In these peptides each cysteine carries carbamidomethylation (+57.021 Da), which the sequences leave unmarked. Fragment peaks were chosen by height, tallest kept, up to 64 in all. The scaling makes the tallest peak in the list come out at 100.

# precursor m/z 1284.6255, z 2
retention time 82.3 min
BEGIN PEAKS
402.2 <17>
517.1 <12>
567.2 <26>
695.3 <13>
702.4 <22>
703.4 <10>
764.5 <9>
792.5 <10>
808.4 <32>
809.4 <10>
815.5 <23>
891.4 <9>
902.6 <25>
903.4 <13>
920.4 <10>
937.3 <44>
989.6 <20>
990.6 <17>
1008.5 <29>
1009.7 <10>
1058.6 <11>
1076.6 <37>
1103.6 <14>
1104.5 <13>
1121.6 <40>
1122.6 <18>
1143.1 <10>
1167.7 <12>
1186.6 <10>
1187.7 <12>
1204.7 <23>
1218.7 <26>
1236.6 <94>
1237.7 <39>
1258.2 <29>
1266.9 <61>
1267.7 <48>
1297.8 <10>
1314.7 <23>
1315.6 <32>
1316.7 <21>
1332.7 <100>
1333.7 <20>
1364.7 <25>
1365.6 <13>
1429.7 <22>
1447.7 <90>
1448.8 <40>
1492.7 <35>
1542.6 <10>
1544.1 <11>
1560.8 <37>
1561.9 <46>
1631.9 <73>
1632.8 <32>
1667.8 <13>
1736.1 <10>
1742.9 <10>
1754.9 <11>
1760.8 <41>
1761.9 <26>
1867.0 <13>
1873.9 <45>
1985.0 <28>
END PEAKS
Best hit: HETAQQLEALDQQSSSLGQDVQR
Probability correct: 99%
Other contenders: none
Chemical formula: C104H170N34O42
Theoretical neutral mass: 2567.2212 Da
Bond coverage: 14 of 22
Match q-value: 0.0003
Protein: Laminin subunit alpha-5 (LAMA5, A0A8C0Z4K3)
Residues: 2101-2123
Residues the ladder does not order: H1-Q5, G18-D20, V21-R23
Peak assignments: 402.2 -> y3 | 567.2 -> b5 | 695.3 -> b6 | 702.4 -> y6 | 703.4 -> y6 iso1 | 808.4 -> b7 | 809.4 -> b7 iso1 | 815.5 -> y7 | 902.6 -> y8 | 903.4 -> y8 iso1 | 920.4 -> b8-NH3 | 937.3 -> b8 or y17(2+) | 989.6 -> y9 | 1008.5 -> b9 | 1009.7 -> b9 iso1 | 1058.6 -> y10-H2O | 1076.6 -> y10 | 1103.6 -> b10-H2O | 1121.6 -> b10 | 1122.6 -> b10 iso1 | 1186.6 -> y11-H2O | 1204.7 -> y11 | 1218.7 -> b11-H2O | 1236.6 -> b11 | 1237.7 -> b11 iso1 | 1314.7 -> y12-H2O | 1315.6 -> y12-NH3 | 1316.7 -> y12-NH3 iso1 | 1332.7 -> y12 | 1333.7 -> y12 iso1 | 1364.7 -> b12 | 1365.6 -> b12 iso1 | 1429.7 -> y13-H2O | 1447.7 -> y13 | 1448.8 -> y13 iso1 | 1492.7 -> b13 | 1560.8 -> y14 | 1631.9 -> y15 | 1632.8 -> y15 iso1 | 1742.9 -> y16-H2O | 1760.8 -> y16 | 1761.9 -> y16 iso1 | 1867.0 -> b17 | 1873.9 -> y17 | 1985.0 -> y18-NH3

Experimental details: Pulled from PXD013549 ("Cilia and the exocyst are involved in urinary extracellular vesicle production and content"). Biological source: Canis lupus familiaris. The study asks how the exocyst subunit Exoc5, needed for ciliogenesis, affects the number and protein content of extracellular vesicles released by kidney tubule (MDCK) cells. Vesicles from control, Exoc5 knockdown and EXOC5 overexpressing MDCK cells, each in triplicate, were analysed by shotgun proteomics. Enzymatic digestion was performed using trypsin. Acquisition instrument: LTQ Orbitrap Elite. Low-resolution MS/MS; allow 0.5 m/z on fragment masses.